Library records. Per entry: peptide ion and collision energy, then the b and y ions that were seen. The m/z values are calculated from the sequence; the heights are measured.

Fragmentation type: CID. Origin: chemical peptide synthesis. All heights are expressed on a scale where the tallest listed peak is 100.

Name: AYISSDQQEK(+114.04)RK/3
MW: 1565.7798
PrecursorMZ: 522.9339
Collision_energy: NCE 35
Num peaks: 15
235.1077 16 b2
303.2139 3 y2
348.1918 7 b3
401.7301 2 y5++
435.2238 3 b4
465.7594 6 y6++
545.3518 2 y3
566.7889 11 y8++
610.3049 79 y9++
632.7938 1 b10++
637.2828 1 b6
666.8469 100 y10++
674.3944 4 y4
710.8444 4 b11++
802.4530 2 y5

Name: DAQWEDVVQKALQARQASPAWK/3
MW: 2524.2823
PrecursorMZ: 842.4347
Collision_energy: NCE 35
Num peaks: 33
315.1299 7 b3
333.1921 6 y2
501.2092 18 b4
507.7776 2 y9++
571.8069 5 y10++
588.3140 4 y5
628.3489 6 y11++
630.2518 5 b5
659.3511 2 y6
663.8675 12 y12++
727.9150 14 y13++
745.2787 4 b6
756.3781 1 b13++
787.4097 2 y7
791.8966 9 b14++
869.9472 1 b15++
891.0127 30 y16++
933.9765 2 b16++
943.4156 6 b8
948.5261 60 y17++
969.4951 5 b17++
1013.0110 88 b18++
1014.5479 52 y9
1071.4741 1 b9
1097.0560 39 b20++
1106.0870 100 y19++
1142.6066 3 y10
1170.1163 4 y20++
1190.0957 16 b21++
1199.5691 6 b10
1255.6906 2 y11
1270.6062 1 b11
1326.7277 2 y12

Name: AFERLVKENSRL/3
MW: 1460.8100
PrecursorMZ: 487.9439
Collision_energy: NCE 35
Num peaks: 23
219.1128 11 b2
245.1426 6 y4++
288.2030 4 y2
309.1739 6 b5++
358.7081 9 b6++
373.7114 30 y6++
375.2350 19 y3
422.7556 38 b7++
423.2456 11 y7++
479.7876 32 y8++
504.2565 9 b4
544.2984 4 b9++
557.8382 19 y9++
587.8144 19 b10++
617.3406 23 b5
618.3206 100 y5
622.3595 74 y10++
665.8649 11 b11++
695.8937 23 y11++
716.4090 81 b6
746.4155 26 y6
844.5040 23 b7
845.4839 23 y7

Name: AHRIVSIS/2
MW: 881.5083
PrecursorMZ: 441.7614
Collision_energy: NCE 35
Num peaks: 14
209.1033 5 b2
219.1339 4 y2
289.1821 4 b5++
306.1660 4 y3
332.6981 16 b6++
365.2044 3 b3
389.2401 100 b7++
405.2344 2 y4
406.2429 7 y7++
478.2885 4 b4
577.3569 26 b5
664.3889 10 b6
674.4196 9 y6
777.4730 8 b7

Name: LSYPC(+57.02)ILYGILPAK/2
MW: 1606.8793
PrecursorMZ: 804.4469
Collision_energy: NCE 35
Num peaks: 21
315.2027 15 y3
428.2867 13 y4
541.3708 2 y5
598.3923 13 y6
621.2701 1 b5
622.8572 100 y11++
704.3889 75 y12++
734.3542 3 b6
747.9049 1 y13++
761.4556 15 y7
847.4382 3 b7
874.5397 16 y8
987.6237 5 y9
1010.5016 3 b8
1067.5231 1 b9
1147.6544 4 y10
1180.6071 7 b10
1244.7072 61 y11
1293.6912 11 b11
1407.7705 2 y12
1461.7810 2 b13

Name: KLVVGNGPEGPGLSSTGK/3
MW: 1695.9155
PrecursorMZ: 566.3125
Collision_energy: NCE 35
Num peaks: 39
204.1343 2 y2
296.6687 3 y6++
305.1819 3 y3
325.1794 3 y7++
341.2547 6 b3
373.7058 78 y8++
383.2345 5 b8++
392.2140 13 y4
402.2165 61 y9++
440.3231 6 b4
447.7558 28 b9++
466.7378 2 y10++
476.2665 100 b10++
479.2460 38 y5
497.3446 5 b5
515.2642 40 y11++
524.7929 9 b11++
543.7749 10 y12++
553.3036 12 b12++
592.3301 13 y6
600.7964 9 y13++
609.8457 32 b13++
611.3875 16 b6
629.3071 2 y14++
649.3515 17 y7
653.3617 18 b14++
668.4090 30 b7
678.8413 3 y15++
696.8777 5 b15++
728.3755 4 y16++
746.4043 86 y8
747.4016 41 b16++
765.4617 1 b8
775.9123 2 b17++
784.9175 2 y17++
803.4258 36 y9
894.5043 22 b9
932.4683 3 y10
951.5258 27 b10

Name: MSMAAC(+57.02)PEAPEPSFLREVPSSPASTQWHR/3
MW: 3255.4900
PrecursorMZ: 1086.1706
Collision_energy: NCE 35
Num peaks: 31
492.1945 1 b5
627.3047 2 y11++
652.2252 3 b6
676.8389 1 y12++
814.3954 2 y6
819.4108 1 y14++
875.9528 1 y15++
878.3205 2 b8
888.3993 1 b16++
949.3576 5 b9
952.9206 3 b17++
982.4854 4 y8
993.0031 1 y17++
1002.4548 8 b18++
1041.5294 11 y18++
1046.4104 2 b10
1050.9812 3 b19++
1069.5173 4 y9
1106.0507 1 y19++
1154.5771 37 y20++
1156.5494 5 y10
1175.4530 2 b11
1190.0957 13 y21++
1253.6022 12 y11
1254.6169 13 y22++
1303.1433 100 y23++
1352.6705 2 y12
1383.1587 29 y24++
1418.6772 13 y25++
1454.1958 4 y26++
1541.6964 2 b28++

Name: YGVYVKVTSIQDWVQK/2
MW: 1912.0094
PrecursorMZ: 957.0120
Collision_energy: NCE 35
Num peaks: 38
275.1714 4 y2
320.1605 11 b3
374.2398 13 y3
455.7553 3 b8++
483.2238 12 b4
552.7878 2 y9++
555.8134 1 b10++
560.3191 37 y4
582.2922 20 b5
666.3695 10 y11++
675.3461 14 y5
677.3561 7 b12++
710.3872 9 b6
715.9037 8 y12++
770.3958 8 b13++
797.4354 23 y13++
803.4046 26 y6
809.4556 41 b7
819.9299 5 b14++
846.9696 11 y14++
875.4803 10 y15++
883.9592 14 b15++
910.5033 30 b8
916.4887 35 y7
997.5353 11 b9
1003.5208 42 y8
1104.5684 100 y9
1110.6194 23 b10
1203.6368 88 y10
1238.6780 9 b11
1331.7318 67 y11
1353.7048 43 b12
1430.8002 17 y12
1539.7842 9 b13
1593.8635 5 y13
1638.8527 19 b14
1749.9534 2 y15
1766.9113 3 b15

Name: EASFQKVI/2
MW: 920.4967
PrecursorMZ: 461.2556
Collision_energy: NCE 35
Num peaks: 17
132.1019 16 y1
201.0870 10 b2
231.1703 20 y2
288.1190 4 b3
317.6998 8 y5++
346.1741 6 b6++
359.2653 57 y3
361.2158 16 y6++
395.7083 67 b7++
396.7343 6 y7++
435.1874 4 b4
487.3239 29 y4
563.2460 6 b5
634.3923 12 y5
691.3409 16 b6
721.4243 29 y6
790.4094 100 b7

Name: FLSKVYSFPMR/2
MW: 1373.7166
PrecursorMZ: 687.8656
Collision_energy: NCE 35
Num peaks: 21
261.1598 4 b2
348.1918 4 b3
403.2122 13 y3
450.2258 1 y7++
476.2867 11 b4
486.7631 11 b8++
514.2733 13 y8++
550.2806 14 y4
557.7893 44 y9++
575.3552 33 b5
600.8098 1 b10++
614.3314 8 y10++
637.3126 25 y5
738.4185 9 b6
800.3760 100 y6
825.4505 6 b7
899.4444 63 y7
972.5189 8 b8
1027.5393 6 y8
1114.5714 16 y9
1200.6122 2 b10

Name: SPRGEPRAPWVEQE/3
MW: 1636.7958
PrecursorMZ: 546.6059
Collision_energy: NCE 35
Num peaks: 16
171.1002 1 b3++
276.1190 7 y2
390.7092 3 b7++
405.1616 6 y3
426.2278 4 b8++
474.7541 2 b9++
504.2300 6 y4
507.7538 2 y8++
527.2573 6 b5
556.2802 2 y9++
567.7938 16 b10++
617.3280 63 b11++
681.8493 100 b12++
690.3093 4 y5
727.3628 1 y12++
745.8786 58 b13++

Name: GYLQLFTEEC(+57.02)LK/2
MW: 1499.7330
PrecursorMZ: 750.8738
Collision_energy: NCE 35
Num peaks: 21
221.0921 2 b2
260.1969 2 y2
334.1761 12 b3
420.2275 14 y3
462.2347 8 b4
549.2701 27 y4
575.3188 44 b5
584.2894 10 y9++
640.8314 30 y10++
678.3127 32 y5
722.3872 34 b6
779.3604 58 y6
823.4349 15 b7
926.4288 100 y7
952.4775 15 b8
1039.5128 49 y8
1081.5200 11 b9
1167.5714 19 y9
1241.5507 7 b10
1280.6555 3 y10
1354.6348 29 b11

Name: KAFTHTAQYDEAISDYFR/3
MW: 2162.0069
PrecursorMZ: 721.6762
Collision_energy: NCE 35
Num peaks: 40
322.1874 4 y2
347.2078 1 b3
379.2032 2 b7++
400.7005 3 y6++
436.2191 1 y7++
443.2325 9 b8++
448.2554 3 b4
485.2507 15 y3
500.7404 1 y8++
524.7642 12 b9++
558.2538 3 y9++
582.2776 41 b10++
585.3143 5 b5
600.2776 24 y4
639.7855 2 y10++
646.7990 48 b11++
682.3175 67 b12++
686.3621 8 b6
687.3097 100 y5
703.8148 20 y11++
739.3333 66 y12++
757.3992 6 b7
782.3755 25 b14++
789.8572 3 y13++
800.3937 54 y6
839.8890 8 b15++
858.3867 2 y14++
871.4308 32 y7
885.4577 10 b8
908.9105 3 y15++
921.4207 9 b16++
982.4447 8 y16++
994.9549 6 b17++
1000.4734 19 y8
1017.9633 24 y17++
1048.5210 3 b9
1115.5004 13 y9
1163.5480 2 b10
1278.5637 7 y10
1363.6277 2 b12

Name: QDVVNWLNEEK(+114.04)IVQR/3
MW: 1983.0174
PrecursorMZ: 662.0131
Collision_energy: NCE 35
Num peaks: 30
244.0928 7 b2
303.1775 25 y2
343.1612 7 b3
379.2376 14 y5++
402.2459 42 y3
442.2296 5 b4
443.7589 7 y6++
508.2802 8 y7++
515.3300 44 y4
556.2725 10 b5
565.3016 42 y8++
621.8437 55 y9++
714.8834 88 y10++
735.3546 2 b11++
742.3519 4 b6
757.4679 19 y5
771.9048 100 y11++
791.8966 2 b12++
821.4390 77 y12++
841.4308 7 b13++
855.4359 4 b7
870.9732 29 y13++
886.5105 13 y6
905.4601 4 b14++
928.4867 7 y14++
969.4789 2 b8
1015.5531 7 y7
1129.5961 17 y8
1227.5641 2 b10
1242.6801 3 y9